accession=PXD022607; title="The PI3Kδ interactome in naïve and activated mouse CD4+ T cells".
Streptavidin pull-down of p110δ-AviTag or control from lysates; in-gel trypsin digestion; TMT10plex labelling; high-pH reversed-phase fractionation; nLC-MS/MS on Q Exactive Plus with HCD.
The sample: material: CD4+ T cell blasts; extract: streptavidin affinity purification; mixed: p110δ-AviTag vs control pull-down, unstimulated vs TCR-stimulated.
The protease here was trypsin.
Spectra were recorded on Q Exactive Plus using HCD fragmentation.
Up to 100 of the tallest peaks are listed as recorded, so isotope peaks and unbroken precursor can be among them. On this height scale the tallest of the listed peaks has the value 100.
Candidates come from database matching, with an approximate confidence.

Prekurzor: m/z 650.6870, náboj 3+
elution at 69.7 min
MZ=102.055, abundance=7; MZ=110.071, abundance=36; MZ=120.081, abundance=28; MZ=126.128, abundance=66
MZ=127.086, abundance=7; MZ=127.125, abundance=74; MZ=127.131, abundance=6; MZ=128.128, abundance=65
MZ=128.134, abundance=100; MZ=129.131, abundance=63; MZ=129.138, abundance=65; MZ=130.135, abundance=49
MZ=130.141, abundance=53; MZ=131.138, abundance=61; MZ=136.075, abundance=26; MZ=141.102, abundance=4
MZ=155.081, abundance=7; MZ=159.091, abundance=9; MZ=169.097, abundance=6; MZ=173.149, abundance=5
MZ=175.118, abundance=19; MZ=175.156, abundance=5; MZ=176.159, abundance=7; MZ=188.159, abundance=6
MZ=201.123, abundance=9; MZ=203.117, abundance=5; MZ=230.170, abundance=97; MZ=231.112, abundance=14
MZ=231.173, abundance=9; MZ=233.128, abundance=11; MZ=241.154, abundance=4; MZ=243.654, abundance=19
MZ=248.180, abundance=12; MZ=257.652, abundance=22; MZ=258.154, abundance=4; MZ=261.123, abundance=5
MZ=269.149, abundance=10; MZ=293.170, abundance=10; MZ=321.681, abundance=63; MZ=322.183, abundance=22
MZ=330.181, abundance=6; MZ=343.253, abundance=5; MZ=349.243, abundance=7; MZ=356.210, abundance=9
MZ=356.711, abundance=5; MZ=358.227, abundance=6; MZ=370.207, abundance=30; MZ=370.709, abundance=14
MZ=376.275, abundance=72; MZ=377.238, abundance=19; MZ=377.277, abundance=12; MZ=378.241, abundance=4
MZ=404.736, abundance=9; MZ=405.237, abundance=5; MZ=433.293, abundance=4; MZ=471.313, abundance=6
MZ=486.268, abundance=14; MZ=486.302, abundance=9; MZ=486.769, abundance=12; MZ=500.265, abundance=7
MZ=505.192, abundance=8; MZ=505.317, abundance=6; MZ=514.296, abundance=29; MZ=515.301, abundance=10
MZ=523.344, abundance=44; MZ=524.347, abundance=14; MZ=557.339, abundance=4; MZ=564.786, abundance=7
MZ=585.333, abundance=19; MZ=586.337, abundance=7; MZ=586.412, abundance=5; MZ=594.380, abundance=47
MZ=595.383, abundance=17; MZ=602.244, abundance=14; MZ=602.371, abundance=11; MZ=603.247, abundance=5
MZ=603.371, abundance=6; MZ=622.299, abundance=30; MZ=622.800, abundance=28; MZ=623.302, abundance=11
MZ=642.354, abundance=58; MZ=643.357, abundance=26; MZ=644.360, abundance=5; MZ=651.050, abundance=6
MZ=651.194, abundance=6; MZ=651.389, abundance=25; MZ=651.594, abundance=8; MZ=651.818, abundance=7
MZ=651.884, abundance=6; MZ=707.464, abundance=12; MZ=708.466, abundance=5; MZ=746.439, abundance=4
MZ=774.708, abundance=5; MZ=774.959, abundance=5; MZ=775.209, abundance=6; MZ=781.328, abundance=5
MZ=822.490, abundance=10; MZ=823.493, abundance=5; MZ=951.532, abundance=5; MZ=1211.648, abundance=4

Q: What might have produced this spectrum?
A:
* (+229.16)-FHAGPPYEDIAFK(+229.16) | 0.99

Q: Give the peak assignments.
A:
ion	m/z
imm E	102.055
imm H	110.071
imm F	120.081
reporter ion	126.128
internal GP-CO	127.086
reporter ion	127.125
reporter ion	127.131
reporter ion	128.128
reporter ion	128.134
reporter ion	129.131
reporter ion	129.138
reporter ion	130.135
reporter ion	130.141
reporter ion	131.138
imm Y	136.075
internal GP	155.081
intact tag	230.170
intact tag isotope	231.173
internal PY-CO	233.128
b2^2+	257.652
b2^2+ isotope	258.154
internal PY	261.123
b3^2+	293.170
b4^2+	321.681
b4^2+ isotope	322.183
a1	349.243
b5^2+	370.207
b5^2+ isotope	370.709
y1	376.275
b1	377.238
y1 isotope	377.277
b1 isotope	378.241
a2	486.302
b7^2+	500.265
internal PYED	505.192
b2	514.296
b2 isotope	515.301
y2	523.344
y2 isotope	524.347
a3	557.339
b8^2+	564.786
b3	585.333
b3 isotope	586.337
y3	594.380
y3 isotope	595.383
internal PPYED	602.244
internal PPYED isotope	603.247
b9^2+	622.299
b9^2+ isotope	622.800
b9^2+ 2nd isotope	623.302
b4	642.354
b4 isotope	643.357
b4 2nd isotope	644.360
y4	707.464
y4 isotope	708.466
y5	822.490
y5 isotope	823.493
y6	951.532
y8	1211.648